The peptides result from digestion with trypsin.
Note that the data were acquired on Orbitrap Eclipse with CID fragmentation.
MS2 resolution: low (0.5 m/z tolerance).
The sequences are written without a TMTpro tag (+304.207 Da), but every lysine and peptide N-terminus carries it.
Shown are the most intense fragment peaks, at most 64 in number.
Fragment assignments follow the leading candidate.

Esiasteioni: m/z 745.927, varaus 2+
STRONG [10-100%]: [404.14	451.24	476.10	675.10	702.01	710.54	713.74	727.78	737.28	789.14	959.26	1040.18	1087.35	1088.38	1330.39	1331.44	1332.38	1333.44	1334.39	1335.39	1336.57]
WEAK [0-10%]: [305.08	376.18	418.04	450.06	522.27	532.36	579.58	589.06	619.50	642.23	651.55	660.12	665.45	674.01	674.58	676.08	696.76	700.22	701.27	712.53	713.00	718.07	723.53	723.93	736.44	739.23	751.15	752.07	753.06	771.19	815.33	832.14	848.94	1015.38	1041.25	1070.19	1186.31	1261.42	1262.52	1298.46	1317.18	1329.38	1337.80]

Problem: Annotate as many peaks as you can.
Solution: {"y4": 476.10, "y6 +PE": 702.01, "y7 +L": 815.33, "y9 +GS": 959.26, "y10 +Q": 1087.35, "b1 +V": 404.14, "b2 +Q": 532.36, "b3 +G": 589.06, "b5 +SL": 789.14, "b7 +PE": 1015.38, "b5-18": 771.19, "b9-17": 1186.31, "b10-18": 1298.46, "a1": 376.18, "y10 iso1": 1088.38}

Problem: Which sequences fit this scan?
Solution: VQGSLPETSIR
Certainty: confident

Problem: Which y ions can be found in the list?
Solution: y4, y6, y7, y9 and y10.

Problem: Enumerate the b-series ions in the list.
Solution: b1, b2, b3, b5 and b7.

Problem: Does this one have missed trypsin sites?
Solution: No site was missed.